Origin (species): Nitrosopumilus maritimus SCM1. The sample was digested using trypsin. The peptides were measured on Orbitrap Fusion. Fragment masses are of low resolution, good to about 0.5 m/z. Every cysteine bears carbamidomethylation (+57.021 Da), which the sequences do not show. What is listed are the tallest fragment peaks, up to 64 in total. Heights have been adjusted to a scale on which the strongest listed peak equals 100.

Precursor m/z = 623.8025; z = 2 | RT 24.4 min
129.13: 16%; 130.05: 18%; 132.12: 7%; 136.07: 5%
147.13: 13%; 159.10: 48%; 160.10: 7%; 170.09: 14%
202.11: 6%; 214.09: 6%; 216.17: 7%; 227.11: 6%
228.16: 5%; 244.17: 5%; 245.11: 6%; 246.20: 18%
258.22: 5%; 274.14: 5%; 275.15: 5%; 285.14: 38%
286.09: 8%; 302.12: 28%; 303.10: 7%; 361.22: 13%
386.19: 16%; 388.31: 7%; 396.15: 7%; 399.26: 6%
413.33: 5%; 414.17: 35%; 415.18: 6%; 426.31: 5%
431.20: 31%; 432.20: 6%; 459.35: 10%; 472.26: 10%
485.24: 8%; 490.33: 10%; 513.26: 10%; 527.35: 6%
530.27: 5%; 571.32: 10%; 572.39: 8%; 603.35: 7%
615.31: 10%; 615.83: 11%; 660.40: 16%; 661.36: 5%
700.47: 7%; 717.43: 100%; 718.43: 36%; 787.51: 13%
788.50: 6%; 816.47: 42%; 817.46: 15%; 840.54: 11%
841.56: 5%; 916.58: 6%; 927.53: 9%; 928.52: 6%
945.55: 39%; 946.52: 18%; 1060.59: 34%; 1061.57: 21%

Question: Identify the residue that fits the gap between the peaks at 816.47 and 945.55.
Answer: A gap of 129.08 fits glutamate (E), residue mass 129.04.

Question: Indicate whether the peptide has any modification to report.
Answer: No, there is none to report.

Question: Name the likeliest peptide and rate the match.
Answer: {"WDEVGGLEDVK": "almost certain, 99%"}

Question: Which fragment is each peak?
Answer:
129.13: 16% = y1-H2O; 130.05: 18% = y1-NH3; 132.12: 7% = none; 136.07: 5% = none
147.13: 13% = y1; 159.10: 48% = none; 160.10: 7% = none; 170.09: 14% = none
202.11: 6% = none; 214.09: 6% = none; 216.17: 7% = none; 227.11: 6% = none
228.16: 5% = none; 244.17: 5% = none; 245.11: 6% = none; 246.20: 18% = y2
258.22: 5% = none; 274.14: 5% = a2; 275.15: 5% = none; 285.14: 38% = none
286.09: 8% = none; 302.12: 28% = b2; 303.10: 7% = none; 361.22: 13% = y3
386.19: 16% = none; 388.31: 7% = none; 396.15: 7% = none; 399.26: 6% = none
413.33: 5% = none; 414.17: 35% = none; 415.18: 6% = none; 426.31: 5% = none
431.20: 31% = b3; 432.20: 6% = b3 13C; 459.35: 10% = none; 472.26: 10% = y4-H2O
485.24: 8% = none; 490.33: 10% = y4; 513.26: 10% = b4-NH3; 527.35: 6% = none
530.27: 5% = b4; 571.32: 10% = none; 572.39: 8% = none; 603.35: 7% = y5
615.31: 10% = none; 615.83: 11% = none; 660.40: 16% = y6; 661.36: 5% = y6 13C
700.47: 7% = y7-NH3; 717.43: 100% = y7; 718.43: 36% = y7 13C; 787.51: 13% = none
788.50: 6% = none; 816.47: 42% = y8; 817.46: 15% = y8 13C; 840.54: 11% = none
841.56: 5% = none; 916.58: 6% = none; 927.53: 9% = y9-H2O; 928.52: 6% = none
945.55: 39% = y9; 946.52: 18% = y9 13C; 1060.59: 34% = y10; 1061.57: 21% = y10 13C

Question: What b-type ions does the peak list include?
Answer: b2, b3 and b4.